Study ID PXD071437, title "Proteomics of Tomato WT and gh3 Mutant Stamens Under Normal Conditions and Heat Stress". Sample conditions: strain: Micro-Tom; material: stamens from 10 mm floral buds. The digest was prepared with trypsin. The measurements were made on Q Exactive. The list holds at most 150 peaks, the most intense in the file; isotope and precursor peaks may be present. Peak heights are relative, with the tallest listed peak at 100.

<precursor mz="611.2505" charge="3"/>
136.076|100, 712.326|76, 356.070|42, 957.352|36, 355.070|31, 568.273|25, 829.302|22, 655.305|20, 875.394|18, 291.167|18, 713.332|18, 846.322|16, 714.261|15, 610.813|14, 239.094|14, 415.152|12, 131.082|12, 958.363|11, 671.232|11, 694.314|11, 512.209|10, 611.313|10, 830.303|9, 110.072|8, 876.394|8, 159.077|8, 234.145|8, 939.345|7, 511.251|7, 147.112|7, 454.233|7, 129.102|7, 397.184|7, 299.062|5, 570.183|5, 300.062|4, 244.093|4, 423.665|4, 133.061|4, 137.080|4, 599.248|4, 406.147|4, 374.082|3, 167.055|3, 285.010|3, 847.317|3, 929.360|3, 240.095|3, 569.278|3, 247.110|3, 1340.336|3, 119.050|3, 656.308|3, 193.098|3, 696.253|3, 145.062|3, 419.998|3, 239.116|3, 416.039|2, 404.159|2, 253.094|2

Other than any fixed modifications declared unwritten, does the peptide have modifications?
No modification to report.

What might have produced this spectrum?
- SATHDSDDQYGSGGYGSK (very high)

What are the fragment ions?
136.076 = Imm-Y; 712.326 = y8; 957.352 = b9; 568.273 = y6; 829.302 = b8; 655.305 = y7; 875.394 = y9; 291.167 = y3; 713.332 = y8 M+1; 415.152 = b8²⁺; 131.082 = a2; 958.363 = b9 M+1; 694.314 = y8-H2O; 512.209 = b5; 830.303 = b8 M+1; 110.072 = Imm-H; 876.394 = y9 M+1; 159.077 = b2; 234.145 = y2; 939.345 = b9-H2O; 511.251 = y5; 147.112 = y1; 454.233 = y4; 129.102 = y1-H2O; 397.184 = b4; 244.093 = int. DQ; 137.080 = Imm-Y M+1; 599.248 = b6; 406.147 = b8-H2O²⁺; 929.360 = a9; 569.278 = y6 M+1; 656.308 = y7 M+1; 696.253 = b7-H2O; 145.062 = int. GS; 239.116 = int. TH; 253.094 = int. HD

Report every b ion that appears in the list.
b2, b4, b5, b6, b8 and b9.